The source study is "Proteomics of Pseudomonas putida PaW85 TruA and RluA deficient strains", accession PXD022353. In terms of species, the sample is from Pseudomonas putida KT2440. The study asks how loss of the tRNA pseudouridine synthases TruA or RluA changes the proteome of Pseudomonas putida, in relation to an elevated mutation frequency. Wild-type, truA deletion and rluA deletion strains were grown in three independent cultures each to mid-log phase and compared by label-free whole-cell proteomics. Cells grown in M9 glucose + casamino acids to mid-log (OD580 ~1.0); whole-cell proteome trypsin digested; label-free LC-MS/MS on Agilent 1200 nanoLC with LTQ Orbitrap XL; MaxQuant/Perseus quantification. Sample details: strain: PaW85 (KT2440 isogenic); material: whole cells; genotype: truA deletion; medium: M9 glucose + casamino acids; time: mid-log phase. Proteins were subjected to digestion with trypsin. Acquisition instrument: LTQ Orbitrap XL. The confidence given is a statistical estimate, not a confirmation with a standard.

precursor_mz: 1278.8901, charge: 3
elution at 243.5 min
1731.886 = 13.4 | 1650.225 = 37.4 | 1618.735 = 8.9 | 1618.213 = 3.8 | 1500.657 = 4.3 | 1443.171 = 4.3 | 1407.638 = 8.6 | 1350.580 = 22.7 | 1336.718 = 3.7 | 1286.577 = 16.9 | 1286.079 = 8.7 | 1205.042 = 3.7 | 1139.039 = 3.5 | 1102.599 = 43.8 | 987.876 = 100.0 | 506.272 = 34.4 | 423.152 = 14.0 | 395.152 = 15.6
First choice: GSDYIGDQDAIEYMC(cam)QEGPAAVFELDHM(ox)GLPFSR
ID confidence: about even
Other possibilities: GSDYIGDQDAIEYM(ox)C(cam)QEGPAAVFELDHMGLPFSR (less likely)
Same sequence; the site is what is uncertain.
Fragment ions (top candidate): 423.152 is b4, 506.272 is y4, 1286.079 is y22(2+), 1286.577 is y22(2+) M+1, 1650.225 is y29(2+)